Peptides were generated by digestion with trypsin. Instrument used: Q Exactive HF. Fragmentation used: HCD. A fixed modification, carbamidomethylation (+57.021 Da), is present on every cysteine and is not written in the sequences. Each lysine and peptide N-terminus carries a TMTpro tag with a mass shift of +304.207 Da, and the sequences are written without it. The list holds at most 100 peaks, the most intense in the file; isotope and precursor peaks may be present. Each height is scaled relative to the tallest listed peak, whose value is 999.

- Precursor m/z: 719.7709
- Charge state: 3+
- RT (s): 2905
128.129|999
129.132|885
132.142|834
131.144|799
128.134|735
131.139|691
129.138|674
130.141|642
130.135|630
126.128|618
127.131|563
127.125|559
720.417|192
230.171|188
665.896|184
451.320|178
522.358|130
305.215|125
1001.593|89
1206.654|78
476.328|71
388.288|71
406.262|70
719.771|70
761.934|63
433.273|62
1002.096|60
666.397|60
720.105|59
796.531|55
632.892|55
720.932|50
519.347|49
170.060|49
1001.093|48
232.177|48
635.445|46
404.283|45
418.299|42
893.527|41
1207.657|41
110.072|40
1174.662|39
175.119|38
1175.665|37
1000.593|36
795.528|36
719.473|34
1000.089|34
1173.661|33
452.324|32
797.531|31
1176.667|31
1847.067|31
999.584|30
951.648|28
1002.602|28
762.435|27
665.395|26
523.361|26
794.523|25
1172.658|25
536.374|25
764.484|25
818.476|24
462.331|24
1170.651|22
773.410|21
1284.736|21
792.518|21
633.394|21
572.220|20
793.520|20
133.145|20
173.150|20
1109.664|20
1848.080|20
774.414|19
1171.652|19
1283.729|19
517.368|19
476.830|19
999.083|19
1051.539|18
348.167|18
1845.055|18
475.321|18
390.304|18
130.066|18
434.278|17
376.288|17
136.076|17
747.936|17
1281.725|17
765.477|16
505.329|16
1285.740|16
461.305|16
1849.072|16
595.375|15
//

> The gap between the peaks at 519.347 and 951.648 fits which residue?
The distance between the peaks is 432.301, which fits the residue mass of lysine (K) with a TMTpro tag, 432.302.

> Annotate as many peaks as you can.
y1 +K: 451.32
y2 +A: 522.36
y3 +I: 635.45
y4 +E: 764.48
y5 +E: 893.53
y8 +PTD: 1206.65
b1 +T: 406.26
b2 +L: 519.35
b3 +K: 951.65
b3²⁺: 476.33
b6²⁺ +PTD: 632.89
b8²⁺ +EE: 761.93
b9²⁺ +I: 818.48
y2-NH3: 505.33
precursor³⁺: 719.77
internal PTDEE: 572.22
tag ion: 305.22
tag reporter: 126.13
tag reporter: 127.13
tag reporter: 127.13
tag reporter: 128.13
tag reporter: 128.13
tag reporter: 129.13
tag reporter: 129.14
tag reporter: 130.14
tag reporter: 130.14
tag reporter: 131.14
tag reporter: 131.14
tag reporter: 132.14
tag reporter: 133.15
y1 M+1: 452.32
b3²⁺ M+1: 476.83
y2 M+1: 523.36
b6²⁺ M+1: 633.39
precursor³⁺ M+1: 720.11
b8²⁺ M+1: 762.44
y8 M+1: 1207.66

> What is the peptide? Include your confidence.
TLKPTDEEIAK - high, 99%

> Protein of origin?
Diacylglycerol O-acyltransferase 2 (DGAT2, Q9ASU1), residues 275 to 285 (shared; other genes: 1).

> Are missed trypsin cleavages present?
No missed sites.

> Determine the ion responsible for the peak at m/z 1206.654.
The ion observed at m/z 1206.654 is y8. It represents the last 8 residues (PTDEEIAK), charge 1+.